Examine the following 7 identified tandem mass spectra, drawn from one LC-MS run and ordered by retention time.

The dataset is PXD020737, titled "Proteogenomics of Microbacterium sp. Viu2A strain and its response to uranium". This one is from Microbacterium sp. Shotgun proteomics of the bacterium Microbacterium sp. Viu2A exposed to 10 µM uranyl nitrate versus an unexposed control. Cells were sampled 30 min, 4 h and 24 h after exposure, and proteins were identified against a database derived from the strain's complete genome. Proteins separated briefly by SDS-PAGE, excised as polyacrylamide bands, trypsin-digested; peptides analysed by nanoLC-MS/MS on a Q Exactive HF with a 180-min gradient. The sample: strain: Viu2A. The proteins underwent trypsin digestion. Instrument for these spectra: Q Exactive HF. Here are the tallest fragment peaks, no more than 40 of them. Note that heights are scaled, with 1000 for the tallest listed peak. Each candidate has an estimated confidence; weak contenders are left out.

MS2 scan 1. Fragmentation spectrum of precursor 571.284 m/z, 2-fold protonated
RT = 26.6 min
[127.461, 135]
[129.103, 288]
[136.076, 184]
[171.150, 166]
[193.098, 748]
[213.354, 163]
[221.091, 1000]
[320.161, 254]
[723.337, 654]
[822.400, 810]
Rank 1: GYVVSDKMDK, 90%
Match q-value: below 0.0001
Measured neutral mass: 1140.553 Da
Residues whose order the peaks leave open: G1-Y2, S5-K10
Peak labels: y1-H2O (129.103); immonium Y (136.076); a2 (193.098); b2 (221.091); b3 (320.161); y6 (723.337); y7 (822.400)

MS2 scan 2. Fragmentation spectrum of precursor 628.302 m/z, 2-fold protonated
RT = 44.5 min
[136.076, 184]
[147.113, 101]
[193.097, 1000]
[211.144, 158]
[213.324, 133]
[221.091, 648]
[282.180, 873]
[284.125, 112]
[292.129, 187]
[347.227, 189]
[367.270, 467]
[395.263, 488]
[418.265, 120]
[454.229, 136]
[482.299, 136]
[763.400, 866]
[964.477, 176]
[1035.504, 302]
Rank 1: GYASNPADAVYK, 90%
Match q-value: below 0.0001
Measured neutral mass: 1254.589 Da
Residues whose order the peaks leave open: G1-Y2, S4-N5, P6-Y11
Peak labels: immonium Y (136.076); y1 (147.113); a2 (193.097); b2 (221.091); int(PAD) (284.125); b3 (292.129); int(PADAV) (454.229); y7 (763.400); y9 (964.477); y10 (1035.504)

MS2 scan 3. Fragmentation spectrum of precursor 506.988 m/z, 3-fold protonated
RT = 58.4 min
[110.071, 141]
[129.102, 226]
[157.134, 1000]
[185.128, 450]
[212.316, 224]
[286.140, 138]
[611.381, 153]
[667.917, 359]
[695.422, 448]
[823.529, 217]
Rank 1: AILGLDIKGHVVKR, 90%
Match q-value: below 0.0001
Measured neutral mass: 1517.942 Da
Residues whose order the peaks leave open: A1-I2, G4-I7, G9-R14
Peak labels: immonium H (110.071); a2 (157.134); b2 (185.128); int(GLD) (286.140); y11 2+ (611.381); y12 2+ (667.917); y6 (695.422); y7 (823.529)

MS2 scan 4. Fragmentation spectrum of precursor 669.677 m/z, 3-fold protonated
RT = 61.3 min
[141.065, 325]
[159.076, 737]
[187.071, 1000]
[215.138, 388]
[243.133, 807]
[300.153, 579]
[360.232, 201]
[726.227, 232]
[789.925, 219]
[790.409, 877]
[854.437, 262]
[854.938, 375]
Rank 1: GELEITDVNREYLDRGK, 90%
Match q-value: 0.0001
Measured neutral mass: 2006.009 Da
Residues whose order the peaks leave open: G1-E2, I5-D14, R15-K17
Peak labels: a2 (159.076); b2 (187.071); int(IT) (215.138); int(EL) (243.133); b3 (300.153); y3 (360.232); y13 2+ (789.925); y14 2+ (854.437); y14 2+ 13C (854.938)

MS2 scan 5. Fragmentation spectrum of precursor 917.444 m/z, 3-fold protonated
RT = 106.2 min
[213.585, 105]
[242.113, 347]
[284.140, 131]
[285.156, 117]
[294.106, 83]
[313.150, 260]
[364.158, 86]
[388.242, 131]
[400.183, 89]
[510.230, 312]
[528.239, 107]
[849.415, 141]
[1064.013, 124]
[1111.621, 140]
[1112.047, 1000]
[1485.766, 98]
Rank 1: SGPASQPWLEPDVC(+57.02)DVIGELPDRGR, 90%
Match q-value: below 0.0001
Measured neutral mass: 2749.310 Da
Residues whose order the peaks leave open: S1-P3, P7-E10, P11-D15, V16-D22, R23-R25
Peak labels: b3 (242.113); int(PW) (284.140); a4 (285.156); b4 (313.150); y3 (388.242); b5 (400.183); b6-H2O (510.230); b6 (528.239); y15 2+ (849.415); y10 (1111.621); y19 2+ (1112.047)

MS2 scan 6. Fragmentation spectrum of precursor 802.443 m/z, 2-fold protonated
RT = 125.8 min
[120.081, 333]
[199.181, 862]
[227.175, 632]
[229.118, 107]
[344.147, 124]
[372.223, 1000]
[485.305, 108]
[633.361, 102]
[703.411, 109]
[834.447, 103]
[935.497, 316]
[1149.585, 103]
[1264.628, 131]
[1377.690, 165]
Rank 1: LILDDVTMAFLPGAK, 99%
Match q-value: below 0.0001
Measured neutral mass: 1602.871 Da
Residues whose order the peaks leave open: D5-V6, A9-F10, P12-K15
Peak labels: immonium F (120.081); a2 (199.181); b2 (227.175); int(LD) (229.118); int(LDD) (344.147); y4 (372.223); y5 (485.305); y7 (703.411); y8 (834.447); y9 (935.497); y11 (1149.585); y12 (1264.628); y13 (1377.690)

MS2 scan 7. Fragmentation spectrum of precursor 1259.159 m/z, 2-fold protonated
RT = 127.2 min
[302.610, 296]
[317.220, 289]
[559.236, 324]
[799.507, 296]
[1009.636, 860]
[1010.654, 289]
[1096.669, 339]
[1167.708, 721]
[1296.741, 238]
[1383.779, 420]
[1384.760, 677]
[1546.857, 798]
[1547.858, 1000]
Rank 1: EIAAGSDLDVYSEASPLGQAILGLK, 90%
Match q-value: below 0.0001
Measured neutral mass: 2516.303 Da
Residues whose order the peaks leave open: E1-V10, P16-L17, G18-L22, G23-K25
Peak labels: y3 (317.220); y8 (799.507); y10 (1009.636); y11 (1096.669); y12 (1167.708); y13 (1296.741); y14 (1383.779); y15 (1546.857); y15 13C (1547.858)